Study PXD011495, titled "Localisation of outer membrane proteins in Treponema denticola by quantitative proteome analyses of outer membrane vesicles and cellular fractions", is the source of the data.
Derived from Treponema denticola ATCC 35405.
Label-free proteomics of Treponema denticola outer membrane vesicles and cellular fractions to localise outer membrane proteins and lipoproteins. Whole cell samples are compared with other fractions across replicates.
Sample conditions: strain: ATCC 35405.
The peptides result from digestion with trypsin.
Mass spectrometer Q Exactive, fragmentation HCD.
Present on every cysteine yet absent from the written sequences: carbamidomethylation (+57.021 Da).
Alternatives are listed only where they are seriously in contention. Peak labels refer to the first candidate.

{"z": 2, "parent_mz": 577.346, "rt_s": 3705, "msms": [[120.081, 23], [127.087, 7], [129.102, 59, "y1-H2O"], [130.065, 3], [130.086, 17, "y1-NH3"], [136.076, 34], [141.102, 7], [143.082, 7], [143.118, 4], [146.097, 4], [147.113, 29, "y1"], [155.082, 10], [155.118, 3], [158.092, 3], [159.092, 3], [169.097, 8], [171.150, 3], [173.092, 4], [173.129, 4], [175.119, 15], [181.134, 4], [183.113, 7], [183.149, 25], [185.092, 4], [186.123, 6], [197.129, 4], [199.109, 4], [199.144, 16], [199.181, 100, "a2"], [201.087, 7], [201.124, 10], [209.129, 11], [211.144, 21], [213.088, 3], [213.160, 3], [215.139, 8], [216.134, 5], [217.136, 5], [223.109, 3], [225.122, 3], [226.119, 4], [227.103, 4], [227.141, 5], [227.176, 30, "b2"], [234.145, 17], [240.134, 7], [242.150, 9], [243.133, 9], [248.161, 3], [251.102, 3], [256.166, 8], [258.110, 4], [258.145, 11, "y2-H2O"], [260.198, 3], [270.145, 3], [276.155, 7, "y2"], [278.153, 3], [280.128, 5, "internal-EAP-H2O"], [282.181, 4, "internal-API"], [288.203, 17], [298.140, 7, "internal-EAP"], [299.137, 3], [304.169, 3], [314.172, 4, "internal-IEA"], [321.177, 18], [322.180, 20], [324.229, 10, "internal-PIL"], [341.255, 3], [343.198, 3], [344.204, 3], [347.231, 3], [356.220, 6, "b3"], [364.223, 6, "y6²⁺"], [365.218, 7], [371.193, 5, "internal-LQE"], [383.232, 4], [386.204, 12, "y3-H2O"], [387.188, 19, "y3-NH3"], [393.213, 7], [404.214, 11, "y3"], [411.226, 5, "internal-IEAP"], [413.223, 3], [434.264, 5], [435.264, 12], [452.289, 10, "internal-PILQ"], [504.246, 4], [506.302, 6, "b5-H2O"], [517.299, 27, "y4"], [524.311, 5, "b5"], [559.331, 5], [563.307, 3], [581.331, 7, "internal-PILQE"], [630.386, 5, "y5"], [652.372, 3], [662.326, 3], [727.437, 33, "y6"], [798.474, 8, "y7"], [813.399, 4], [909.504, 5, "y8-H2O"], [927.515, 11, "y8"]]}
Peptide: LIEAPILQEK
ID confidence: 0.99
Other possibilities: none
Share of listed intensity explained: 48%
Backbone bonds with an ion: 8 of 9
From protein: Bifunctional purine biosynthesis protein PurH (purH, Q73LG8)
Order not shown by the fragments: none